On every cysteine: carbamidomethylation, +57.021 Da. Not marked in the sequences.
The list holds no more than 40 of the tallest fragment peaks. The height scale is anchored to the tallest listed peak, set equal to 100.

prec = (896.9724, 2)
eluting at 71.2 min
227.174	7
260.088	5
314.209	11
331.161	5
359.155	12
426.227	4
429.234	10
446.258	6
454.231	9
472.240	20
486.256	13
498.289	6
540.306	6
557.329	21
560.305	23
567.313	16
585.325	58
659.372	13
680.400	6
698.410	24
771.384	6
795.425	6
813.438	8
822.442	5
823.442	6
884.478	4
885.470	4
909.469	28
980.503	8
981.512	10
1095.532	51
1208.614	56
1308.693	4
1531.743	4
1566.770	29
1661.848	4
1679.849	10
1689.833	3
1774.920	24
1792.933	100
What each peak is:
- 227.174: b2
- 260.088: internal SDG
- 314.209: b3
- 359.155: internal SDGV
- 429.234: b4
- 446.258: y4
- 486.256: b5
- 557.329: a6
- 560.305: y5
- 567.313: b6-18
- 585.325: b6
- 659.372: y6
- 680.400: b7-18
- 698.410: b7
- 795.425: b8-18
- 813.438: b8
- 822.442: y7
- 884.478: b9
- 909.469: y8
- 980.503: y9
- 981.512: y9 iso1
- 1095.532: y10
- 1208.614: y11
- 1566.770: y15
- 1661.848: y16-18
- 1679.849: y16
- 1792.933: precursor
Proposed sequence: LLSDGVIDASYVNGLEK (prob. 99%)
Modified residues: none; Molecular formula: C79H129N19O28; Theoretical neutral mass: 1791.9254 Da; Precursor error: +2.7 ppm; Matched intensity: 85%; Backbone bonds with an ion: 13 of 16; Observed mass: 1791.930 Da; Residues whose order the peaks leave open: G14-K17

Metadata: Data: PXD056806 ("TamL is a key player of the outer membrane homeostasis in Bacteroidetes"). Organism of origin: Flavobacterium johnsoniae. Experimental condition: medium: CYE medium. Digestion of the proteins employed trypsin. The experiment used timsTOF Pro as its mass spectrometer.